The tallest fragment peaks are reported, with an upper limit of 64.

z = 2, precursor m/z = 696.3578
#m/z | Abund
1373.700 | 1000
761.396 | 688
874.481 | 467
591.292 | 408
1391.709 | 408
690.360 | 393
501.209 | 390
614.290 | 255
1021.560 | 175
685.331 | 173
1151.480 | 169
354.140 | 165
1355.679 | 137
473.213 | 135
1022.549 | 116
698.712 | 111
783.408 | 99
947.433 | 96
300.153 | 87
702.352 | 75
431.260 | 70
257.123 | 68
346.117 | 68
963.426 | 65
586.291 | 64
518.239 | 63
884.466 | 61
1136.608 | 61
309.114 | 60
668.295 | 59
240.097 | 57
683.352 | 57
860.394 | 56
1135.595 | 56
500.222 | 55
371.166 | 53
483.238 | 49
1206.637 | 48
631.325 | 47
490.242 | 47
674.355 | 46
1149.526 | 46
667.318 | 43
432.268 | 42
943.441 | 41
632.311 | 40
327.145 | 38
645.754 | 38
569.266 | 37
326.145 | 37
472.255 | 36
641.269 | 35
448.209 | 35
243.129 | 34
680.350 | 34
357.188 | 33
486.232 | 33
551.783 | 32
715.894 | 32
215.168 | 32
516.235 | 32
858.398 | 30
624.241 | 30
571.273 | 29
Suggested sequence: QGANFLAVC[+57.0215]GQVK
Confidence: 0.99
Lower-ranked matches: none
Explained intensity: 58%
From protein: Elongation factor G (fusA, A0A1M5L9A9)
Protein positions: 151-163
Species: Flavobacterium johnsoniae
Neutral mass: 1390.701 Da
Fragment annotation:
y4 431.260
y5 591.292
y6 690.360
y7 761.396
y8 874.481
y9 1021.560
y10 1135.595
y11 1206.637
b3 257.123
b4 371.166
b5 518.239
b6 631.325
b7 702.352
b3-NH3 240.097
b4-NH3 354.140
b5-H2O 500.222
b5-NH3 501.209
b6-NH3 614.290
b7-NH3 685.331
b8-H2O 783.408
b9-H2O 943.441
a5 490.242
parent 1391.709
internal C[+57.0215]GQ 346.117
y10 M+1 1136.608
Another precursor seems to contribute: LEGM[+15.9949]SYSQFMGK, charge 2, m/z 697.31; its peaks: b3 300.153, y7 860.394, y8 947.433, y10 1151.480

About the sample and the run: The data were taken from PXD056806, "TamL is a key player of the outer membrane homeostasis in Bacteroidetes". The sample was taken from Flavobacterium johnsoniae. Experimental condition: medium: CYE medium. The peptides come from proteins digested with trypsin. Instrument = timsTOF Pro.